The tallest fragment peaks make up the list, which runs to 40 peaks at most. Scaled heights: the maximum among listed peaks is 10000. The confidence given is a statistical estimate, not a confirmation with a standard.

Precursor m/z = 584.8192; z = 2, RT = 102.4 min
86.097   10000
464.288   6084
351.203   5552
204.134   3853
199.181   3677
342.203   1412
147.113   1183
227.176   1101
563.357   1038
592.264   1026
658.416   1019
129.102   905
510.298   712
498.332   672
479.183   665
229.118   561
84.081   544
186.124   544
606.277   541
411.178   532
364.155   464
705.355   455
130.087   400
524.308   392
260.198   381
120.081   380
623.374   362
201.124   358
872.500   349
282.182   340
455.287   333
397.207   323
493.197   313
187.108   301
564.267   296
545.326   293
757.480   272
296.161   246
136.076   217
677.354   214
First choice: ILDLC(triox)VLFGK
Reliability: 0.90
Lower-ranked matches: none close
Mods: trioxidation on C5
Chemical formula: C53H89N11O16S
Theoretical neutral mass: 1167.6209 Da
Intensity explained: 85%
Bond coverage: 8 of 9
Observed mass: 1167.624 Da
Order not shown by the fragments: none
Peak assignments:
imm K-NH3 84.081
imm L/I 86.097
imm F 120.081
y1-H2O 129.102
y1-NH3 130.087
y1 147.113
y2-H2O 186.124
y2-NH3 187.108
a2 199.181
internal-LD-CO 201.124
y2 204.134
b2 227.176
internal-LD 229.118
y5++ 282.182
b3 342.203
y3 351.203
internal-LC(triox)V 364.155
b4 455.287
y4 464.288
internal-DLC(triox)V 479.183
internal-LDLC(triox) 493.197
y5 563.357
b5 606.277
a6 677.354
b6 705.355

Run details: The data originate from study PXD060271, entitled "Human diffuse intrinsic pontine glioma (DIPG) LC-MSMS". Sample origin: Homo sapiens. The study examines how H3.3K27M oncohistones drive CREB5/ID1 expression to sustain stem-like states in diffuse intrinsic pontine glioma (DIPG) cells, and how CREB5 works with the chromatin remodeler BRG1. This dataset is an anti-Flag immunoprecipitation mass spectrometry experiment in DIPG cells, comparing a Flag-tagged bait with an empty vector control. The sample: material: cells; extract: anti-Flag immunoprecipitation. The sample was digested using trypsin. The mass spectrometer used was Q Exactive HF, with HCD as the fragmentation method.